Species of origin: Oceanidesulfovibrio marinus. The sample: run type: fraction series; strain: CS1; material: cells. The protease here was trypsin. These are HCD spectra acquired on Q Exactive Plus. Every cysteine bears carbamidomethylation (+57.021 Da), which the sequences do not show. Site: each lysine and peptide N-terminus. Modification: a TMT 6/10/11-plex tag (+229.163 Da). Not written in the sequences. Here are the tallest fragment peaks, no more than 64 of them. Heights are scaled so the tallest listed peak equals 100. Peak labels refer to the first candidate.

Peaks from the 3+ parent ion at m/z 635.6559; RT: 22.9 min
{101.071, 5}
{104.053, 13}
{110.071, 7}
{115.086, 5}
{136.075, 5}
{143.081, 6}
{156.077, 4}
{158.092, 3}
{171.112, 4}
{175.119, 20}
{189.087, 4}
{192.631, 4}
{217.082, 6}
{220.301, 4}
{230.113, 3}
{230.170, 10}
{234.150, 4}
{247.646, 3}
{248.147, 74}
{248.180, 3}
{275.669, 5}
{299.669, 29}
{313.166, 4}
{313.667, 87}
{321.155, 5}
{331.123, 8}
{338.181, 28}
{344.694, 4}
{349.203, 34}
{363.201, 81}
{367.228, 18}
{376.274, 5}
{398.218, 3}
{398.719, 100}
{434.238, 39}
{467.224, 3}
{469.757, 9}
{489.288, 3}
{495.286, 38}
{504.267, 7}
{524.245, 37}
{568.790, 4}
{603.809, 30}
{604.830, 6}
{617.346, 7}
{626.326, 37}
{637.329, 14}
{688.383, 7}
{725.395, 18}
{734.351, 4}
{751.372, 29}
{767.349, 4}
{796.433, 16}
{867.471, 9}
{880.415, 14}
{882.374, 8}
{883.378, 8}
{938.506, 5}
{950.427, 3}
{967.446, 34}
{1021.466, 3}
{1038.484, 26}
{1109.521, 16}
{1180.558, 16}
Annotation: 175.119 is y1; 338.181 is y2; 467.224 is y3; 524.245 is y4; 637.329 is y5; 751.372 is y6; 880.415 is y7; 967.446 is y8; 1038.484 is y9; 1109.521 is y10; 1180.558 is y11; 367.228 is b1; 495.286 is b2; 248.147 is b2++; 626.326 is b3; 313.667 is b3++; 725.395 is b4; 363.201 is b4++; 796.433 is b5; 398.719 is b5++; 867.471 is b6; 434.238 is b6++; 938.506 is b7; 469.757 is b7++; 158.092 is y1-NH3; 321.155 is y2-NH3; 734.351 is y6-NH3; 950.427 is y8-NH3; 504.267 is b8-H2O++; 568.790 is b9-H2O++; 115.086 is internal AA-CO; 143.081 is internal AA; 171.112 is internal VA; 189.087 is internal SE-CO; 217.082 is internal SE; 230.113 is internal AAS; 331.123 is internal SEN; 101.071 is Imm-Q; 104.053 is Imm-M; 110.071 is Imm-H; 136.075 is Imm-Y; 230.170 is cleaved tag
Best match: HQMVAAASENLGEYR (99%)
Precursor error: +2.4 ppm | Share of listed intensity explained: 83% | Bonds covered: 14 of 14 | Source protein: Methyl-accepting chemotaxis protein (E8L03_18995, A0ABX6NKY2) | Stretches of unproven order: none